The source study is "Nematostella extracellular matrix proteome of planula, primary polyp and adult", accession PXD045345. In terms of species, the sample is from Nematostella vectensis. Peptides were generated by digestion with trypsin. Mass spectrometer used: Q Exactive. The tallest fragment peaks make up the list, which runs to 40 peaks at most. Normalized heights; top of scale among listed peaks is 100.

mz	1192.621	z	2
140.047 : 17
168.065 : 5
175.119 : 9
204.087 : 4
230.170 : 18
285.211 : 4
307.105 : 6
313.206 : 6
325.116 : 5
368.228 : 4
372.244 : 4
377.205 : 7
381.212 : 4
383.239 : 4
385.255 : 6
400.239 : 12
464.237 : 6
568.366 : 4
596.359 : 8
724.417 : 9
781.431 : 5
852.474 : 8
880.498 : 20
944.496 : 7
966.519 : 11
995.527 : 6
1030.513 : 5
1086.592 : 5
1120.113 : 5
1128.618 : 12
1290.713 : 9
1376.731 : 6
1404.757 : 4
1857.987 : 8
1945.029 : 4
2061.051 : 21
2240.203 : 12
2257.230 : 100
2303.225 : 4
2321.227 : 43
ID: [TMT6plex]-M[Oxidation]SPVQQNPVVDVGAGM[Oxidation]QPLR [highly likely, 90%]
PTMs: a TMT 6/10/11-plex tag on the N-terminus, oxidation on M1 and oxidation on M16
Bonds covered: 6 of 19
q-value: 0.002
Neutral mass: 2383.227 Da
Residues the ladder does not order: P3-N7, P8-D11, V12-Q17, P18-L19
Marked peaks: y9-64 (880.498), tag ion (230.170), b2-64 (400.239), b7-64 (966.519), y1 (175.119), b5-64 (724.417), y13-64 (1290.713), b4-64 (596.359), b6-64 (852.474), y9 (944.496), b1 (377.205), y10-64 (995.527), b2 (464.237), b11-64 (1376.731), y3 (385.255), y8-64 (781.431), b7 (1030.513), y14-64 (1404.757), y3-17 (368.228)